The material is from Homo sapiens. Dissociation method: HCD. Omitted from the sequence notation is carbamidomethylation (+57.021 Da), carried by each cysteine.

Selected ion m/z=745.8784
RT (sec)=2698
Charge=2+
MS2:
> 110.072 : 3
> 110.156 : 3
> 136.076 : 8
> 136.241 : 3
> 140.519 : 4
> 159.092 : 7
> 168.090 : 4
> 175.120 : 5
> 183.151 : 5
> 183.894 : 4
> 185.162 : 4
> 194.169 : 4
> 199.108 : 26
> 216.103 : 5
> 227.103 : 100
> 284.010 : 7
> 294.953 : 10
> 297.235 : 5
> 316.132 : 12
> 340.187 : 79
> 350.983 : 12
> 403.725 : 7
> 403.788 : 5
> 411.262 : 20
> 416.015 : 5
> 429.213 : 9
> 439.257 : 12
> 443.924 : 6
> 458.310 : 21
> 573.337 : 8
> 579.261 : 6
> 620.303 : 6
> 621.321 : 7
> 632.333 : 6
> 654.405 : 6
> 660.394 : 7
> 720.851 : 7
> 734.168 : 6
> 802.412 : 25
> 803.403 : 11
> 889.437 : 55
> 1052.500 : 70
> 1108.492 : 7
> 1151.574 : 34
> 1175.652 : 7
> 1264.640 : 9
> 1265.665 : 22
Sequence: PEIVYSGGDDGLLR
Est. probability: 99%
Modified residues: none | Molecular formula: C65H103N17O23 | Theoretical neutral mass: 1489.7413 Da | Precursor mass error: +0.7 ppm | Backbone bonds with an ion: 9 of 13 | Protein match: Diphthine methyltransferase (DPH7, Q9BTV6) | Location: 208-221 | Protein's organism: Homo sapiens | Observed mass: 1489.742 Da
Assigned peaks:
227.103,b2
340.187,b3
1052.500,y10
889.437,y9
1151.574,y11
199.108,a2
802.412,y8
458.310,y4
411.262,a4
439.257,b4
803.403,b8
573.337,y5
136.076,Y immonium
175.120,y1